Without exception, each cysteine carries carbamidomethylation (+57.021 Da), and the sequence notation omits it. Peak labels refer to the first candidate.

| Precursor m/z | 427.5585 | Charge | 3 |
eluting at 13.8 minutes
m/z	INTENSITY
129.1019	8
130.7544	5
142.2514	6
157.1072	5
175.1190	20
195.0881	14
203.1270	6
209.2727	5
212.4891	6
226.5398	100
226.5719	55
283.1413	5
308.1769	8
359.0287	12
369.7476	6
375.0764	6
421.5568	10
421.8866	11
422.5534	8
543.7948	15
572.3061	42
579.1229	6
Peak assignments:
* 175.1190 = y1
* 308.1769 = y4²⁺
* 543.7948 = y9²⁺
* 572.3061 = y10²⁺
* 195.0881 = b2
* 157.1072 = y1-H2O
* 421.5568 = parent-H2O³⁺
* 421.8866 = parent-NH3³⁺
Peptide call: HGATAVEHFRR, fairly high
Precursor mass error: +0.2 ppm
Explained intensity: 35%
Order not shown by the fragments: A3-E7, H8-R10

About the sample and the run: The origin of the sample is Fervidobacterium changbaicum. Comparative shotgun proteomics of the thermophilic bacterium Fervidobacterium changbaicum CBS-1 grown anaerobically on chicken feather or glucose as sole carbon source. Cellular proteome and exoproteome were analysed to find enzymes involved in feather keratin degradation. Bead-beating protein extraction, short SDS-PAGE migration, single band excision, cysteine alkylation, trypsin digestion; Exploris 480 data-dependent acquisition, label-free spectral counting. Conditions of this sample: strain: CBS-1; genome: CP026721. Proteolysis was carried out with trypsin. Spectrometer: Orbitrap Exploris 480.